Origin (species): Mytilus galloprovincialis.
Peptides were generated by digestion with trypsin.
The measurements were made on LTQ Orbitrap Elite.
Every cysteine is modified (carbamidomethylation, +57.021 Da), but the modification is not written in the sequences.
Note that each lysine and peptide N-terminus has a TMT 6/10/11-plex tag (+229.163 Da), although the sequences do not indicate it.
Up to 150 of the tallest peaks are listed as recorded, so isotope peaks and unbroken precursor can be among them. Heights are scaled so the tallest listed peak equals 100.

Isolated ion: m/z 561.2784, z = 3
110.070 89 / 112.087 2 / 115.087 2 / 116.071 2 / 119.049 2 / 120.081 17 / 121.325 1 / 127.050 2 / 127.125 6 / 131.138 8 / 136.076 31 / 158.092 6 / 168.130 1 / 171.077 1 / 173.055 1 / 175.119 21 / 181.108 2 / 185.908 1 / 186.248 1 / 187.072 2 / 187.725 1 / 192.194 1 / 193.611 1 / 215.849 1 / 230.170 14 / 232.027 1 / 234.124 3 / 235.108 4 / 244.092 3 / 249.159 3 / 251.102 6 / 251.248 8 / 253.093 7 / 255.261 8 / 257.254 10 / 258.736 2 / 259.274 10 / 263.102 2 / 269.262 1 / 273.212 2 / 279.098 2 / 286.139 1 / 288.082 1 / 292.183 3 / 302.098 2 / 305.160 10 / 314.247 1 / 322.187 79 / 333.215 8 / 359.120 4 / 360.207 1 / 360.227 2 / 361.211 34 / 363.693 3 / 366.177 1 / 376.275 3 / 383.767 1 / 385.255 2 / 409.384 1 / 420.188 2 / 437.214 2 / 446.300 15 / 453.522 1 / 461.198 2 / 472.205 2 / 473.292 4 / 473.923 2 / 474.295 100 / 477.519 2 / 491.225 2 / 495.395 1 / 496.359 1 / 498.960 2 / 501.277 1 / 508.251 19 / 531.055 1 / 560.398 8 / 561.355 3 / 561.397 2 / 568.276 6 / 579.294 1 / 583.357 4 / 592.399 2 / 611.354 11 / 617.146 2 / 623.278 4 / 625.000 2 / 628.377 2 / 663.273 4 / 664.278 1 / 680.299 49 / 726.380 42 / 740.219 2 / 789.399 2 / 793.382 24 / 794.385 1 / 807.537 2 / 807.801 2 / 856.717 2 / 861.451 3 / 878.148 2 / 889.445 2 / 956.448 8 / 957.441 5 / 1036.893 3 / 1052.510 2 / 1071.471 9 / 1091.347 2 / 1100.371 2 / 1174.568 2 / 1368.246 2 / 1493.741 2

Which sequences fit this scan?
MLHDYIGDADFR
Assignment confidence: almost certain
Other contenders: -

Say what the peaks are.
mz,ion
110.070,immonium H
112.087,immonium R-NH3
120.081,immonium F
127.125,reporter
131.138,reporter
136.076,immonium Y
158.092,y1-NH3
173.055,internal GD
175.119,y1
187.072,internal DA
230.170,intact tag
235.108,internal DF-CO
244.092,internal GDA
251.102,internal DY-CO
253.093,internal HD
263.102,internal DF
279.098,internal DY
286.139,internal IGD
302.098,internal DAD
305.160,y2-NH3
322.187,y2
333.215,a1
359.120,internal GDAD
361.211,b1
363.693,b4++
366.177,internal LHD
420.188,y3-NH3
437.214,y3
446.300,a2
474.295,b2
491.225,y4-NH3
508.251,y4
583.357,a3
611.354,b3
623.278,y5
663.273,y6-NH3
664.278,y6-NH3 13C
680.299,y6
726.380,b4
793.382,y7
794.385,y7 13C
861.451,a5
889.445,b5
956.448,y8
1071.471,y9
1174.568,b8

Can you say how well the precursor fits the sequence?
The theoretical m/z is 561.2784, which gives an error of +0.1 ppm.

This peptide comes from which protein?
Aminopeptidase (MGAL_10B019629, A0A8B6D196), residues 474 to 485.

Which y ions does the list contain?
y1, y2, y3, y4, y5, y6, y7, y8 and y9.

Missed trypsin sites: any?
No, none.